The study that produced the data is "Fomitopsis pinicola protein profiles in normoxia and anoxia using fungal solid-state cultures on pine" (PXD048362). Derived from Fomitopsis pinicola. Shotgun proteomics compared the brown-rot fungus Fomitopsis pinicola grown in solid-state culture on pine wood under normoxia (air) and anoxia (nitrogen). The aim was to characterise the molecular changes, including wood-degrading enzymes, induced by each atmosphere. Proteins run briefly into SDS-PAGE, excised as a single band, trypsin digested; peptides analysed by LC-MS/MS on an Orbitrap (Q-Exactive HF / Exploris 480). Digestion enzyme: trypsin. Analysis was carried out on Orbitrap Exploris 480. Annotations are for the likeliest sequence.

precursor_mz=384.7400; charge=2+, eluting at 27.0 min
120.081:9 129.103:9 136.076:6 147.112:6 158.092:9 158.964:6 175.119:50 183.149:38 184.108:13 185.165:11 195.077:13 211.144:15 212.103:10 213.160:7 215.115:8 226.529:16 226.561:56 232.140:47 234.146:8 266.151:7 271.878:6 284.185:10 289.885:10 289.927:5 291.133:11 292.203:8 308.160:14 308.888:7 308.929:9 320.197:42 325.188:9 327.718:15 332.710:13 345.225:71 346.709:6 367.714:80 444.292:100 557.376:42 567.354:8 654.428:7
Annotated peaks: 444.29 (y4), 345.23 (y3), 175.12 (y1), 232.14 (y2), 557.38 (y5), 183.15 (int(PI-CO)), 211.14 (int(PI)), 327.72 (y6 2+), 308.16 (b3-NH3), 195.08 (b2-NH3), 184.11 (a2), 185.17 (int(IV-CO)), 212.10 (b2), 325.19 (b3), 158.09 (y1-NH3), 215.12 (y2-NH3), 654.43 (y6), 213.16 (int(IV))
Hits:
1. NPIVIGR (99%)
Chemical formula: C34H61N11O9; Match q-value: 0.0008; Neutral mass: 767.465 Da